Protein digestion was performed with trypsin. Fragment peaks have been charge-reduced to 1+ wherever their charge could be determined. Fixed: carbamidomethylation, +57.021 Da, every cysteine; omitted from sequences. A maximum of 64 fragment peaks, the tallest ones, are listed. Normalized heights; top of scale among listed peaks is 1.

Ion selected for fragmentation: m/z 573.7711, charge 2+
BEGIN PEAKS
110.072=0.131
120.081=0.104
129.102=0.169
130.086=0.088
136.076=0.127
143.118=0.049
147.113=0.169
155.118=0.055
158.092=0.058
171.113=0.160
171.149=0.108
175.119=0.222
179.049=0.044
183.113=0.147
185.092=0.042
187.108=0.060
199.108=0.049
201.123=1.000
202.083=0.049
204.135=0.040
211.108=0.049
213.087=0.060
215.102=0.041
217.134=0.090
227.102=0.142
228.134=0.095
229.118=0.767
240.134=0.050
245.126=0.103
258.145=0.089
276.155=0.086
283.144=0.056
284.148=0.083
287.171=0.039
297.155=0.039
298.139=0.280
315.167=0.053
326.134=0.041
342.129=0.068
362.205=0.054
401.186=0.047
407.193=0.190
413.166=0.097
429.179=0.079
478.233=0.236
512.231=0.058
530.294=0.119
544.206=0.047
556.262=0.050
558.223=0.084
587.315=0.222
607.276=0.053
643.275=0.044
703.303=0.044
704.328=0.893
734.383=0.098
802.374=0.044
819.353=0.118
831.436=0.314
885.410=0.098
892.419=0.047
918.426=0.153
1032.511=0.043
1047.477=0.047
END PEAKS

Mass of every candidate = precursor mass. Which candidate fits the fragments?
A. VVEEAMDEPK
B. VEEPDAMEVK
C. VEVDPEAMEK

(C)

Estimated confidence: 99%
Fragment assignments:
| m/z | ion |
|---|---|
| 129.102 | y1-H2O+ |
| 130.086 | y1-NH3+ |
| 147.113 | y1+ |
| 185.092 | int DP-CO |
| 187.108 | int VD-CO |
| 199.108 | int PE-CO |
| 201.123 | a2+ |
| 211.108 | b2-H2O+ |
| 213.087 | int DP |
| 215.102 | int VD |
| 227.102 | int PE |
| 229.118 | b2+ |
| 258.145 | y2-H2O+ |
| 276.155 | y2+ |
| 298.139 | int PEA |
| 342.129 | int DPE |
| 407.193 | y3+ |
| 413.166 | int DPEA |
| 429.179 | int PEAM |
| 478.233 | y4+ |
| 558.223 | int PEAME |
| 607.276 | y5+ |
| 704.328 | y6+ |
| 819.353 | y7+ |
| 918.426 | y8+ |